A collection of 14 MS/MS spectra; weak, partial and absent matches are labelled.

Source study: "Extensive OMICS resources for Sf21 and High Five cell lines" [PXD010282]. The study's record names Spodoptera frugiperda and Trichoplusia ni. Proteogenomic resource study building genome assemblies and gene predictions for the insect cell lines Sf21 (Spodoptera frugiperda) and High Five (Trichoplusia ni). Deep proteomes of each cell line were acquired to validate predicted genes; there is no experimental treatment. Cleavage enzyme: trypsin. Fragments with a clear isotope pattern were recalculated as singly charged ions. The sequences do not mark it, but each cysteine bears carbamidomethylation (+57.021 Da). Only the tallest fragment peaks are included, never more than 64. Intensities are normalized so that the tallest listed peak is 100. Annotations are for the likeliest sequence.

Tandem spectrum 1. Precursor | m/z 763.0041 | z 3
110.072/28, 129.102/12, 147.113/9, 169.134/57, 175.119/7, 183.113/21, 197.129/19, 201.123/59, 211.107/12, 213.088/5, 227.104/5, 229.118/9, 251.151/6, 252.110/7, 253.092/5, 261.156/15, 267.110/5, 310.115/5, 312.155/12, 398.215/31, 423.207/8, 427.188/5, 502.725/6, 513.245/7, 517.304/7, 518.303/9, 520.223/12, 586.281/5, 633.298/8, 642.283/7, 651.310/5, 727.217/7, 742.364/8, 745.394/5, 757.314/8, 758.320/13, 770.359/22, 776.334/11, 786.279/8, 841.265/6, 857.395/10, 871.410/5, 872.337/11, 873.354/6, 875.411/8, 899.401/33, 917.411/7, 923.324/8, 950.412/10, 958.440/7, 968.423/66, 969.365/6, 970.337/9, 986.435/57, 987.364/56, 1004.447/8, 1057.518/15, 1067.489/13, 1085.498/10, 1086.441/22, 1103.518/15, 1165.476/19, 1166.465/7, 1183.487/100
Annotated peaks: 110.072 -> imm(H), 129.102 -> y1-H2O, 147.113 -> y1, 169.134 -> int VP-CO, 197.129 -> int VP, 201.123 -> a2, 211.107 -> b2-H2O, 229.118 -> b2, 251.151 -> int HL, 252.110 -> int HN, 253.092 -> int N[Deamidated]H, 261.156 -> y2, 267.110 -> int HE, 310.115 -> int GN[Deamidated]H, 312.155 -> int PVD, 398.215 -> y3, 502.725 -> b9^2+, 513.245 -> y4, 633.298 -> b6-H2O, 642.283 -> y5, 651.310 -> b6, 757.314 -> y6, 758.320 -> y6 iso1, 770.359 -> b7-H2O, 872.337 -> y7, 899.401 -> b8-H2O, 917.411 -> b8, 970.337 -> y8-NH3, 986.435 -> b9-H2O, 987.364 -> y8, 1004.447 -> b9, 1085.498 -> b10-H2O, 1086.441 -> y9, 1103.518 -> b10, 1165.476 -> y10-H2O, 1166.465 -> y10-NH3, 1183.487 -> y10
Sequence: EVGN[Deamidated]HLHESVPVDDDEDHNK via the M+1 peak - 90%

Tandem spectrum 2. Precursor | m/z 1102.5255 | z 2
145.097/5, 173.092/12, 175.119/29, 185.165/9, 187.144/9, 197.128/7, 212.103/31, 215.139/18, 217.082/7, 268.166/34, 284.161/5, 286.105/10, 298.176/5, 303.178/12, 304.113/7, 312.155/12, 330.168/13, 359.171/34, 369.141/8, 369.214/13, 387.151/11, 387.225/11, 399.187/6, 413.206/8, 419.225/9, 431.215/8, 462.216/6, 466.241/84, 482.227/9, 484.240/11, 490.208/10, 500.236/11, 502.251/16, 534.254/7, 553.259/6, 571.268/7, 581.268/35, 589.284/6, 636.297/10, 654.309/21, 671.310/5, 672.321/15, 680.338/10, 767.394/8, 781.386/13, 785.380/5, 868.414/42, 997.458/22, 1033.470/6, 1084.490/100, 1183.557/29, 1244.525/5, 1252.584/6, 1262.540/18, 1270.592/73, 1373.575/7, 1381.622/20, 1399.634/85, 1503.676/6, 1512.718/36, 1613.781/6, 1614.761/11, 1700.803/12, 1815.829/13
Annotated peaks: 145.097 -> a2, 173.092 -> b2, 175.119 -> y1, 187.144 -> int TL-CO, 197.128 -> int TL-H2O, 215.139 -> int TL, 217.082 -> int TD, 268.166 -> b3-H2O, 286.105 -> int TDS-H2O, 303.178 -> y2, 304.113 -> int TDS, 312.155 -> int LTD-H2O, 330.168 -> int LTD, 369.214 -> b4-H2O, 387.225 -> b4, 431.215 -> int TLTD, 466.241 -> y3, 484.240 -> b5-H2O, 502.251 -> b5, 571.268 -> b6-H2O, 581.268 -> y4, 589.284 -> b6, 672.321 -> b7-H2O, 680.338 -> y5, 781.386 -> y6, 868.414 -> y7, 997.458 -> y8, 1084.490 -> y9, 1183.557 -> y10, 1252.584 -> y11-H2O, 1270.592 -> y11, 1381.622 -> y12-H2O, 1399.634 -> y12, 1512.718 -> y13, 1700.803 -> y15, 1815.829 -> y16
Sequence: ATLTDSTIESVSESTVDYQR via the M+2 peak - 99%

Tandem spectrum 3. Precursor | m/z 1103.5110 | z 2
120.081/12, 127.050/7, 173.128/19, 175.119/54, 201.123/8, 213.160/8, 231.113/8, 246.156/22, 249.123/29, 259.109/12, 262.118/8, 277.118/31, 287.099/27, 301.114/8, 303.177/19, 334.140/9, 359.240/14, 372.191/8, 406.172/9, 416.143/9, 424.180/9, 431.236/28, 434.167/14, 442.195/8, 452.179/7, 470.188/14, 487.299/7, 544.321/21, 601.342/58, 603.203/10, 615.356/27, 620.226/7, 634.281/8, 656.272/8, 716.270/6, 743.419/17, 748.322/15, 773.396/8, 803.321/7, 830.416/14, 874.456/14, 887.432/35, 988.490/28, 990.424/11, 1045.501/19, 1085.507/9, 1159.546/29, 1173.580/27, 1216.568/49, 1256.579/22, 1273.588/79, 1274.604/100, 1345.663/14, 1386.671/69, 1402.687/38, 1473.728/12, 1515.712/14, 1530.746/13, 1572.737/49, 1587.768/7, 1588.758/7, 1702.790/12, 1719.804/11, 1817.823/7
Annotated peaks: 120.081 -> imm(F), 173.128 -> a2, 175.119 -> y1, 201.123 -> b2, 246.156 -> y2, 262.118 -> int NF, 287.099 -> int N[Deamidated]GN, 334.140 -> int FGE, 359.240 -> y3, 434.167 -> int N[Deamidated]GNF, 470.188 -> b5-NH3, 487.299 -> y4, 601.342 -> y5, 634.281 -> b6, 773.396 -> y7, 803.321 -> b8-NH3, 830.416 -> y8, 887.432 -> y9, 988.490 -> y10, 1045.501 -> y11, 1159.546 -> y13, 1216.568 -> y14, 1273.588 -> y15, 1386.671 -> y16, 1515.712 -> y17, 1572.737 -> y18, 1702.790 -> y19-NH3, 1719.804 -> y19
Sequence: SLN[Deamidated]GNFGELGGGGGTGGGDNQLAR - 85%; SLNGN[Deamidated]FGELGGGGGTGGGDNQLAR - 15%
These differ only in where the modification sits.

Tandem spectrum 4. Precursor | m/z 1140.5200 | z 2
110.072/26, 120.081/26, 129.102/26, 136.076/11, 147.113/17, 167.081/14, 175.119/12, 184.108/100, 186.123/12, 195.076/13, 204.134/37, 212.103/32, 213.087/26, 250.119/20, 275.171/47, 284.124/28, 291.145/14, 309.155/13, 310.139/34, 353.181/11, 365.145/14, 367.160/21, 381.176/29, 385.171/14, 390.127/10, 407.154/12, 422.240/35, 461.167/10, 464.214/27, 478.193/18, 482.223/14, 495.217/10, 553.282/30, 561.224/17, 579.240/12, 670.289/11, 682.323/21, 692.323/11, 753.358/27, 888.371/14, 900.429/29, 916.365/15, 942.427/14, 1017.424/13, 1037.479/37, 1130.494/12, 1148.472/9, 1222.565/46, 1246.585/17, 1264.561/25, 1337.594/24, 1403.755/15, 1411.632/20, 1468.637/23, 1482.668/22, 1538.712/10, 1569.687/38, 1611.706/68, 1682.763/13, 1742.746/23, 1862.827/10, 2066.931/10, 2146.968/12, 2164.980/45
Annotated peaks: 110.072 -> imm(H), 120.081 -> imm(F), 129.102 -> y1-H2O, 147.113 -> y1, 184.108 -> a2, 186.123 -> y2-H2O, 195.076 -> b2-NH3, 204.134 -> y2, 212.103 -> b2, 213.087 -> int PD, 275.171 -> y3, 284.124 -> int PDA, 291.145 -> b3-H2O, 309.155 -> b3, 310.139 -> int PPD, 381.176 -> int PPDA, 385.171 -> int PDAT, 407.154 -> b4-NH3, 422.240 -> y4, 478.193 -> b5-NH3, 482.223 -> int PPDAT, 495.217 -> b5, 553.282 -> y5, 579.240 -> b6-NH3, 682.323 -> y6, 692.323 -> b7-NH3, 753.358 -> y7, 900.429 -> y8, 1037.479 -> y9, 1222.565 -> y11, 1337.594 -> y12, 1468.637 -> y13, 1569.687 -> y14, 1682.763 -> y15, 2066.931 -> y19, 2146.968 -> y20-NH3
Sequence: NPPDATLTMDGQHFAEMFAGK via the M+2 peak - 99%

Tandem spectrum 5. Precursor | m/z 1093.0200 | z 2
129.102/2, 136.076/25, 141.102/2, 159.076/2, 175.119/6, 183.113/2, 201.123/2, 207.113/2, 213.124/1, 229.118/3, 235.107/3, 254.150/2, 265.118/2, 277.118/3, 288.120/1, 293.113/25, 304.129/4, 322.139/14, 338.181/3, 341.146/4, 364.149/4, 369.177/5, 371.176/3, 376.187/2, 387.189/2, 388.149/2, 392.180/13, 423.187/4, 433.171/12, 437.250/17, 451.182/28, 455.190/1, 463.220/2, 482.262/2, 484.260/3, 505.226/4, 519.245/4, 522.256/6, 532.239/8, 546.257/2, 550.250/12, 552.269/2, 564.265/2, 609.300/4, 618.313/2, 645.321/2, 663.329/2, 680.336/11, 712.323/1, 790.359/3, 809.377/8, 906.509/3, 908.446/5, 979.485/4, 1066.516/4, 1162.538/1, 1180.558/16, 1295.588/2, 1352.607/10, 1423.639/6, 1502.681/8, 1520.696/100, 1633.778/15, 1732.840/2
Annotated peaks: 136.076 -> imm(Y), 159.076 -> b2, 175.119 -> y1, 201.123 -> int EV-CO, 207.113 -> int AY-CO, 229.118 -> int EV, 235.107 -> int AY, 265.118 -> int YE-CO, 293.113 -> int YE, 304.129 -> b3-H2O, 322.139 -> b3, 338.181 -> y2, 341.146 -> int PAGD, 364.149 -> int AYE, 387.189 -> int SAVE, 392.180 -> int YEV, 423.187 -> a4, 433.171 -> b4-H2O, 437.250 -> y3, 451.182 -> b4, 455.190 -> int PAGDN, 463.220 -> int AYEV, 522.256 -> a5, 532.239 -> b5-H2O, 550.250 -> b5, 609.300 -> y5, 645.321 -> b6-H2O, 663.329 -> b6, 680.336 -> y6, 712.323 -> y14^2+, 809.377 -> y7, 908.446 -> y8, 979.485 -> y9, 1066.516 -> y10, 1162.538 -> y11-H2O, 1180.558 -> y11, 1295.588 -> y12, 1352.607 -> y13, 1423.639 -> y14, 1502.681 -> y15-H2O, 1520.696 -> y15, 1633.778 -> y16, 1732.840 -> y17
Sequence: SAYEVLPAGDNSAVEAGDVYR via the M+2 peak - 99%

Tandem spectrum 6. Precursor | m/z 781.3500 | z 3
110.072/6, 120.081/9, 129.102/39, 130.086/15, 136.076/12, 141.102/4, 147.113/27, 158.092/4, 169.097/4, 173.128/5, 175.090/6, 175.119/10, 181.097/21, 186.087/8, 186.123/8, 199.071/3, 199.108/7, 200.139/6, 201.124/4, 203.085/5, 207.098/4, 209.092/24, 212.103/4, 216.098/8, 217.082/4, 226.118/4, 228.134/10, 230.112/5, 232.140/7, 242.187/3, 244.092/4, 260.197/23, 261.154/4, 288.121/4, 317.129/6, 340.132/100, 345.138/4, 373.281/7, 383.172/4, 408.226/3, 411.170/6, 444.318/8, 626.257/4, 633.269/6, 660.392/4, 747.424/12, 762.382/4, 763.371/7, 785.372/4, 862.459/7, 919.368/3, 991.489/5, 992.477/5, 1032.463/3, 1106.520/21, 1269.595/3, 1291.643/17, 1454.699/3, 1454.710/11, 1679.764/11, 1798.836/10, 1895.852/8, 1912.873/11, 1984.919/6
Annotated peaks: 129.102 -> y1-H2O, 130.086 -> y1-NH3, 136.076 -> imm(Y), 147.113 -> y1, 175.090 -> int MA-CO, 186.123 -> int GK, 199.071 -> int N[Deamidated]T-H2O, 199.108 -> a2, 203.085 -> int MA, 209.092 -> b2-H2O, 212.103 -> int TQ-H2O, 216.098 -> int QD-CO, 217.082 -> int N[Deamidated]T, 230.112 -> int TQ, 242.187 -> y2-H2O, 244.092 -> int QD, 260.197 -> y2, 288.121 -> int AN[Deamidated]T, 340.132 -> b3-H2O, 345.138 -> int N[Deamidated]TQ, 373.281 -> y3, 411.170 -> b4-H2O, 444.318 -> y4, 660.392 -> y6, 747.424 -> y7, 785.372 -> y14^2+, 862.459 -> y8, 991.489 -> y9, 1106.520 -> y10, 1291.643 -> y12, 1454.699 -> y13, 1679.764 -> y15-H2O, 1798.836 -> y16, 1895.852 -> y17-H2O
Sequence: EPMAN[Deamidated]TQDYGKDEDSSEALLK - 40%; EPMANTQDYGKDEDSSEALLK via the M+1 peak - 30%; EPMANTQ[Deamidated]DYGKDEDSSEALLK - 15%
A deamidated peptide is hard to tell from a heavier isotope of the unmodified one.

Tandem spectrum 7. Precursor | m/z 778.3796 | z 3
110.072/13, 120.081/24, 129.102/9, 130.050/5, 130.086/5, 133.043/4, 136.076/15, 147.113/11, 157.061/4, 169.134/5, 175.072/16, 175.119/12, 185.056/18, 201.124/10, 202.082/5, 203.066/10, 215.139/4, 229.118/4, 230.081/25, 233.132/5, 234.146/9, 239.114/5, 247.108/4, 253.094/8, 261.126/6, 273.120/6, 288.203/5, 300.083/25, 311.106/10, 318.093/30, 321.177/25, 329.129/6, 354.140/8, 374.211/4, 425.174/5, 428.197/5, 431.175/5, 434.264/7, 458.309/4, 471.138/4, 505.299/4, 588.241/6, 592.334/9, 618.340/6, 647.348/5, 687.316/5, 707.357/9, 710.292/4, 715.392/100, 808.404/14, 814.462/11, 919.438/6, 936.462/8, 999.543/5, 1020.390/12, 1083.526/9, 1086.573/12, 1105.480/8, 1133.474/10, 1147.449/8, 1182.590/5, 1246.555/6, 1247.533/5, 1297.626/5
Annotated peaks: 110.072 -> imm(H), 133.043 -> imm(C(cam)), 136.076 -> imm(Y), 175.119 -> y1, 247.108 -> b2-CH4SO, 273.120 -> int SNA, 288.203 -> y2, 311.106 -> b2, 329.129 -> int PCA, 354.140 -> int THD, 428.197 -> int AVPC, 458.309 -> y4, 471.138 -> b3, 618.340 -> y5, 715.392 -> y6, 814.462 -> y7, 999.543 -> y9, 1020.390 -> b8, 1086.573 -> y10, 1105.480 -> a9, 1133.474 -> b9, 1246.555 -> b10
Sequence: YM[Oxidation]CPVTHDILSNAVPCAVIR via the M+1 peak - 99%

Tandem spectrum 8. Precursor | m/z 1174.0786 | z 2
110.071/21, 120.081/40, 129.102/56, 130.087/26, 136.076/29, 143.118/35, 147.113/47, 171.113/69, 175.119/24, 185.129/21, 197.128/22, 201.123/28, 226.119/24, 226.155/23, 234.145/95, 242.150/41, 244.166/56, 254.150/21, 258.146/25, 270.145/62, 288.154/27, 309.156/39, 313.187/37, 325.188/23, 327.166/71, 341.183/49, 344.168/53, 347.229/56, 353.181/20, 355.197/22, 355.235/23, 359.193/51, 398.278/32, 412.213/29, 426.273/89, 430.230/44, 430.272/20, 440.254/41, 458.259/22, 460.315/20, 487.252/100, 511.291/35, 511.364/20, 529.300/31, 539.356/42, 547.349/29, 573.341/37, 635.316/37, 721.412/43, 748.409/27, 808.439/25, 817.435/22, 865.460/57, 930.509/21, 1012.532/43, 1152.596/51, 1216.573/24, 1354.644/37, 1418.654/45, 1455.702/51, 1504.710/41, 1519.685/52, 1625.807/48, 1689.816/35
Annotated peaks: 120.081 -> imm(F), 129.102 -> y1-H2O, 130.087 -> y1-NH3, 143.118 -> a2, 147.113 -> y1, 171.113 -> b2, 234.145 -> y2, 258.146 -> b3, 270.145 -> int SSL-H2O, 288.154 -> int SSL, 313.187 -> int LAQ, 327.166 -> b4-H2O, 347.229 -> y3, 359.193 -> int SSLA, 440.254 -> b5-H2O, 458.259 -> b5, 460.315 -> y4, 511.291 -> b6-H2O, 529.300 -> b6, 547.349 -> y5, 721.412 -> y7, 808.439 -> y8, 865.460 -> y9, 1012.532 -> y10, 1152.596 -> y12-CH4SO, 1216.573 -> y12, 1354.644 -> y14-CH4SO, 1418.654 -> y14, 1455.702 -> y15-CH4SO, 1519.685 -> y15, 1625.807 -> y17-CH4SO, 1689.816 -> y17
Sequence: AVSSLAQGLTSN[Deamidated]GM[Oxidation]FGSSSSLLSK via the M+1 peak - 90%

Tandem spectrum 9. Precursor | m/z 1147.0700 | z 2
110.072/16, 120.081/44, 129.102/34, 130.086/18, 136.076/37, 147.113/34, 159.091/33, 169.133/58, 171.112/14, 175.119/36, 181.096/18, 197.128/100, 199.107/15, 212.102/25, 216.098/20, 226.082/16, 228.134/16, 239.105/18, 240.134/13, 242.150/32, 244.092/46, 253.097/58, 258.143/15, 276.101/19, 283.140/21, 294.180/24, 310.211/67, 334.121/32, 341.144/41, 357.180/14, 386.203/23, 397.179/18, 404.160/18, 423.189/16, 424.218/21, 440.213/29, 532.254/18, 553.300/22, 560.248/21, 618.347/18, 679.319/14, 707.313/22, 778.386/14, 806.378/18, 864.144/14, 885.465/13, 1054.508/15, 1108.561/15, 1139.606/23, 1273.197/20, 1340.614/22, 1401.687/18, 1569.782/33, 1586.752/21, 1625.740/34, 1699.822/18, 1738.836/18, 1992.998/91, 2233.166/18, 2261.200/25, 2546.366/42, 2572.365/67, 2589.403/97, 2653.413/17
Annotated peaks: 129.102 -> y1-H2O, 130.086 -> y1-NH3, 147.113 -> y1, 216.098 -> a2, 226.082 -> b2-H2O, 244.092 -> b2, 258.143 -> y2-NH3, 341.144 -> b3, 386.203 -> y3-H2O, 423.189 -> b4-NH3, 440.213 -> b4, 553.300 -> b5, 618.347 -> y5
Sequence: NEPVILGEVCETTTETIEQK via the M+3 peak - 80%

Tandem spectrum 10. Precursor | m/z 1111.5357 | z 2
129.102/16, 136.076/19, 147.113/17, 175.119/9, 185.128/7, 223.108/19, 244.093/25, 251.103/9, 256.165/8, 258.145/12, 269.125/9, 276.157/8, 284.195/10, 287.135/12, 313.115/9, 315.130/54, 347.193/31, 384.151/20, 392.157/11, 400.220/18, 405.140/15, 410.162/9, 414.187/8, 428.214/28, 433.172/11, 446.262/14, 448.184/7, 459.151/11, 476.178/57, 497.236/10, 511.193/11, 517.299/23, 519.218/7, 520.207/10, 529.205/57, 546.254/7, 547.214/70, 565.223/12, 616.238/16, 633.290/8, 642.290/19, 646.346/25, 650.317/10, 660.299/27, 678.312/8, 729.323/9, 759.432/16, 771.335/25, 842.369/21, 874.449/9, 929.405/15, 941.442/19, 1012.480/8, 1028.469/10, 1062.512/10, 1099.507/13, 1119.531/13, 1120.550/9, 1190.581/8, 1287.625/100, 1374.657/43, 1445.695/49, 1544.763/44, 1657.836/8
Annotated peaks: 129.102 -> y1-H2O, 136.076 -> imm(Y), 147.113 -> y1, 185.128 -> int AI, 223.108 -> a2, 244.093 -> int N[Deamidated]GA, 251.103 -> b2, 256.165 -> int AAI, 258.145 -> y2-H2O, 276.157 -> y2, 284.195 -> int AIV, 315.130 -> int N[Deamidated]GAA, 347.193 -> y3, 405.140 -> b4-H2O, 446.262 -> y4, 476.178 -> b5-H2O, 517.299 -> y5, 529.205 -> int PAGGMD, 547.214 -> b6-H2O, 565.223 -> b6, 646.346 -> y6, 650.317 -> a7, 660.299 -> b7-H2O, 678.312 -> b7, 759.432 -> y7, 874.449 -> y8, 1062.512 -> y10, 1119.531 -> y11, 1190.581 -> y12, 1287.625 -> y13, 1374.657 -> y14, 1445.695 -> y15, 1544.763 -> y16, 1657.836 -> y17
Sequence: SYN[Deamidated]GAAIVASPAGGMDIEAVAEK - 90%

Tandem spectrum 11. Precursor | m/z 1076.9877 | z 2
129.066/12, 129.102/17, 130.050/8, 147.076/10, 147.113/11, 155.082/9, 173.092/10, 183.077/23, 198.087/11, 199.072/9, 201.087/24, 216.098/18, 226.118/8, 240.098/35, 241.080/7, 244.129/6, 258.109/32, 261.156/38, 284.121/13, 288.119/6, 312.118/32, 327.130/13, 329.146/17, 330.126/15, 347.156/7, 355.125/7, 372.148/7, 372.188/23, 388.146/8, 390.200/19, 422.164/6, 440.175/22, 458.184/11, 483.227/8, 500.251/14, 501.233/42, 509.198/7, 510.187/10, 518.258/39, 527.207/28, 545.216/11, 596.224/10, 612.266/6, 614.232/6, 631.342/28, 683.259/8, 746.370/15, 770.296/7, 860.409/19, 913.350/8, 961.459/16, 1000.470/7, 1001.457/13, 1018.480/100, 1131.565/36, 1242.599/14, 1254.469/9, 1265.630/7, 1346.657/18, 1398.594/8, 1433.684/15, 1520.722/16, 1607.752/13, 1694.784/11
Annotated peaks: 129.102 -> y1-H2O, 147.113 -> y1, 173.092 -> a2, 183.077 -> b2-H2O, 198.087 -> int QS-H2O, 201.087 -> b2, 216.098 -> int QS, 240.098 -> int EQ-H2O, 244.129 -> y2-NH3, 258.109 -> int EQ, 261.156 -> y2, 312.118 -> b3-H2O, 329.146 -> int AEQ, 330.126 -> b3, 372.188 -> y3-H2O, 388.146 -> int GTND, 390.200 -> y3, 440.175 -> b4-H2O, 458.184 -> b4, 500.251 -> y4-H2O, 501.233 -> y4-NH3, 518.258 -> y4, 527.207 -> b5-H2O, 545.216 -> b5, 631.342 -> y5, 746.370 -> y6, 860.409 -> y7, 961.459 -> y8, 1000.470 -> y9-H2O, 1001.457 -> y9-NH3, 1018.480 -> y9, 1131.565 -> y10, 1242.599 -> y11-NH3, 1346.657 -> y12, 1433.684 -> y13, 1520.722 -> y14, 1607.752 -> y15, 1694.784 -> y16
Sequence: EAEQSSSSSQIGTNDIQENK via the M+1 peak - 99%

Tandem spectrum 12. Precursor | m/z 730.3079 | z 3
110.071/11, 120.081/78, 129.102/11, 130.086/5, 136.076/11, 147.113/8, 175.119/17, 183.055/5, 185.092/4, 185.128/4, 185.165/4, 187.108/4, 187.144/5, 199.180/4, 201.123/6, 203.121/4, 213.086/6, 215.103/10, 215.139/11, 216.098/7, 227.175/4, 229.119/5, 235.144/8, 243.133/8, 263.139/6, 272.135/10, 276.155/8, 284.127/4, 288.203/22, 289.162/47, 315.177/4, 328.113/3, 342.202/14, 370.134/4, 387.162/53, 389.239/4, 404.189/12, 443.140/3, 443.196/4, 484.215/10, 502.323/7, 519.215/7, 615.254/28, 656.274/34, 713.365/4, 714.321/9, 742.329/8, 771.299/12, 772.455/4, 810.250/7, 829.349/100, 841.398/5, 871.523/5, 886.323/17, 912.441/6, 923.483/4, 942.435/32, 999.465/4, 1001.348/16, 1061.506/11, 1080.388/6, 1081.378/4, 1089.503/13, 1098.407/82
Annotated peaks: 110.071 -> imm(H), 120.081 -> imm(F), 175.119 -> y1, 185.092 -> int DP-CO, 187.108 -> int VD-CO, 201.123 -> int DL-CO, 213.086 -> int DP, 215.103 -> int VD, 229.119 -> int DL, 272.135 -> b2, 289.162 -> y2, 328.113 -> int DDP, 370.134 -> b3-NH3, 387.162 -> b3, 404.189 -> y3, 443.140 -> int PDDD, 443.196 -> int DPMV, 484.215 -> b4, 519.215 -> y4, 615.254 -> b5, 656.274 -> y5, 714.321 -> b6, 771.299 -> y6, 829.349 -> b7, 886.323 -> y7, 942.435 -> b8, 1001.348 -> y8, 1061.506 -> a9, 1080.388 -> y9-H2O, 1081.378 -> y9-NH3, 1089.503 -> b9, 1098.407 -> y9
Sequence: RDDPMVDLFPDDDHDDNR via the M+2 peak - 99%

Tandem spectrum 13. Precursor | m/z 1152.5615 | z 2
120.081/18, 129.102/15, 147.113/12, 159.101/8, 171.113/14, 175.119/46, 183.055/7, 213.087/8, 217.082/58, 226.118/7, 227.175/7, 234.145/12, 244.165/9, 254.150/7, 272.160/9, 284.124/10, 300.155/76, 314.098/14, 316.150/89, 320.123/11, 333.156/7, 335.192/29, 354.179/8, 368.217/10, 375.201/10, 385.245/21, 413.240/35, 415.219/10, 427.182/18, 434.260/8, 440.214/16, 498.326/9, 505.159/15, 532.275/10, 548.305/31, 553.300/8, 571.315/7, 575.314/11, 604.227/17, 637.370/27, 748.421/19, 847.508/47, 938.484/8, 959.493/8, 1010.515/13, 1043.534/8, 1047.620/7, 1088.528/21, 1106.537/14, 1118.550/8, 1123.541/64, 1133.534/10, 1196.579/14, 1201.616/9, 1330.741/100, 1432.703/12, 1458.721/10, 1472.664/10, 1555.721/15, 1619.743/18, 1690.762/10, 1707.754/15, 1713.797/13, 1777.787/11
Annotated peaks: 120.081 -> imm(F), 129.102 -> y1-H2O, 147.113 -> y1, 171.113 -> b2, 234.145 -> y2, 272.160 -> a3, 300.155 -> b3, 316.150 -> int DSI, 335.192 -> y3, 385.245 -> a4, 413.240 -> b4, 434.260 -> y4, 548.305 -> y5, 748.421 -> y7, 1010.515 -> y9, 1196.579 -> y11, 1472.664 -> y13, 1555.721 -> y14-CH4SO, 1690.762 -> y15, 1713.797 -> y16-CH4SO, 1777.787 -> y16
Sequence: LGEILSAFEM[Oxidation]ADFDSINVTSK via the M+1 peak - 99%

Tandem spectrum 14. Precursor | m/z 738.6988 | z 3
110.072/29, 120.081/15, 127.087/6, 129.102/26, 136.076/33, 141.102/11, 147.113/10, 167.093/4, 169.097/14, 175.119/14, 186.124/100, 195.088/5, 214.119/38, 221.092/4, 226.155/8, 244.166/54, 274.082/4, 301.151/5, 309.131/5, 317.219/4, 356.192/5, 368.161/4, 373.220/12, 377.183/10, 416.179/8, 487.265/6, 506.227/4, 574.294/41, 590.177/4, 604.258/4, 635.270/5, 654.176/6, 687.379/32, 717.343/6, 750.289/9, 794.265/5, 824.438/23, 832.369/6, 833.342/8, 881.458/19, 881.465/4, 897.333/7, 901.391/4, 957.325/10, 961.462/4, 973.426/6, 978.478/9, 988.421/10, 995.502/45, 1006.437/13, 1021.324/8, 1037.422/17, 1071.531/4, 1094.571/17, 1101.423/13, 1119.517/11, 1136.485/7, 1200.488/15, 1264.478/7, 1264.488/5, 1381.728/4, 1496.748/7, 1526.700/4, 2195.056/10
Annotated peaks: 110.072 -> imm(H), 167.093 -> int GH-CO, 169.097 -> b2-NH3, 175.119 -> y1, 186.124 -> b2, 195.088 -> int GH, 214.119 -> int VN, 301.151 -> b3, 309.131 -> int NGH, 356.192 -> y3-NH3, 373.220 -> y3, 416.179 -> b4, 487.265 -> y4, 574.294 -> y5, 604.258 -> b6, 687.379 -> y6, 717.343 -> b7, 824.438 -> y7, 832.369 -> b8, 881.458 -> y8, 901.391 -> b9-H2O, 978.478 -> y9-NH3, 988.421 -> b10-H2O, 995.502 -> y9, 1006.437 -> b10, 1094.571 -> y10, 1119.517 -> b11, 1381.728 -> y13, 1496.748 -> y14, 1526.700 -> b15
Sequence: KGDDSTLDSSLVNGHISNPTR via the M+1 peak - 99%